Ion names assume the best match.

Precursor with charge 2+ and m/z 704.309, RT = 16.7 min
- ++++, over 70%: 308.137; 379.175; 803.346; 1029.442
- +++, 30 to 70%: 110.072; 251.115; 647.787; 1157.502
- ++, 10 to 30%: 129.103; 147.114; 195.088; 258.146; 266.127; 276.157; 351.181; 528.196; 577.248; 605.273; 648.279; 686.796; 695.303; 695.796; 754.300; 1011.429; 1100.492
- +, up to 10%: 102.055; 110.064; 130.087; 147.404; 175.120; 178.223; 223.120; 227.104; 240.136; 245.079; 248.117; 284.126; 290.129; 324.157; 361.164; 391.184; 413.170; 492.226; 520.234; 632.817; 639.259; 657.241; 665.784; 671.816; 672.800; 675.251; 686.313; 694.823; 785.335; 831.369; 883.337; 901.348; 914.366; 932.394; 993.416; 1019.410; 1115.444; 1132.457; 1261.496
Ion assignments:
m/z 102.06: E immonium
m/z 110.07: H immonium
m/z 129.10: y1-H2O
m/z 130.09: y1-NH3
m/z 147.11: y1
m/z 195.09: int HG
m/z 223.12: a2
m/z 227.10: int PE
m/z 245.08: int ED
m/z 251.12: b2
m/z 258.15: y2-H2O
m/z 266.13: int HGA
m/z 276.16: y2
m/z 284.13: int PEG
m/z 290.13: b3-H2O
m/z 308.14: b3
m/z 324.16: int PEP
m/z 351.18: a4
m/z 361.16: b4-H2O
m/z 379.18: b4
m/z 391.18: y3
m/z 413.17: int EPEG
m/z 520.23: y4
m/z 528.20: int PEGED
m/z 577.25: y5
m/z 605.27: b6
m/z 639.26: int PEPEGE
m/z 647.79: y12++
m/z 648.28: y12++ isotope
m/z 657.24: int PEGEDE
m/z 695.30: parent-H2O++
m/z 695.80: parent-NH3++
m/z 785.34: y7-H2O
m/z 803.35: y7
m/z 831.37: b8
m/z 932.39: y8
m/z 1011.43: y9-H2O
m/z 1029.44: y9
m/z 1100.49: y10
m/z 1132.46: b11
m/z 1157.50: y11
m/z 1261.50: b12
Best candidate: (ac)-AHGAPEPEGEDEK
Conf.: 0.90
Not ruled out: nothing close
Elemental formula: C58H86N16O25
Bond coverage: 11 of 12
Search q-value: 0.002
Observed mass: 1406.603 Da
Residues whose order the peaks leave open: P7-E8

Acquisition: Sample details: run type: standard; material: synthetic tryptic peptide pool. Fragmentation: HCD; instrument: Orbitrap Fusion ETD. Source: synthetic peptides.